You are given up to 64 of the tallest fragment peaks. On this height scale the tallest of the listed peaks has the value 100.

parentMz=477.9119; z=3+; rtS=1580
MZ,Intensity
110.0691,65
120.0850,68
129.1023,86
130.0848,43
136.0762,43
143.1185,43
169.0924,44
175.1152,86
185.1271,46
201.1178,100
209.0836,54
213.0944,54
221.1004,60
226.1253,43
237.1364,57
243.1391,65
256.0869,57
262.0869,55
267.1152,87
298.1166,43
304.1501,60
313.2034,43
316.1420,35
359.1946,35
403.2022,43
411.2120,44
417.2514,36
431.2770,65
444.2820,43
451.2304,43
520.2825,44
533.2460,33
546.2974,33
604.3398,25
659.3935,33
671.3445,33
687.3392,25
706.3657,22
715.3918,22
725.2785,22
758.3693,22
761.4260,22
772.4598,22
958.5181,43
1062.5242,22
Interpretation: ALC[Carbamidomethyl]EGEIIDKQR
Chance of being right: 0.90
PTMs: carbamidomethylation on C3 | Mass error: -3.4 ppm | Explained intensity: 16% | Backbone bonds with an ion: 7 of 11 | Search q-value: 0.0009 | Protein's organism: Mus musculus
Explained peaks: 175.1152 -> y1, 431.2770 -> y3, 185.1271 -> b2, 958.5181 -> y8, 546.2974 -> y4, 659.3935 -> y5, 772.4598 -> y6

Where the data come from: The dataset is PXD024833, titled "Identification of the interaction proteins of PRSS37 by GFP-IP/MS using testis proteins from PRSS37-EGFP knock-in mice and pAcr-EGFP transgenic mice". The biological source of the sample is Mus musculus. The sample: material: testis; genotype: PRSS37-EGFP knock-in heterozygous; extract: anti-GFP immunoprecipitation. Proteins were cut into peptides with trypsin. The experiment used TripleTOF 5600 as its mass spectrometer.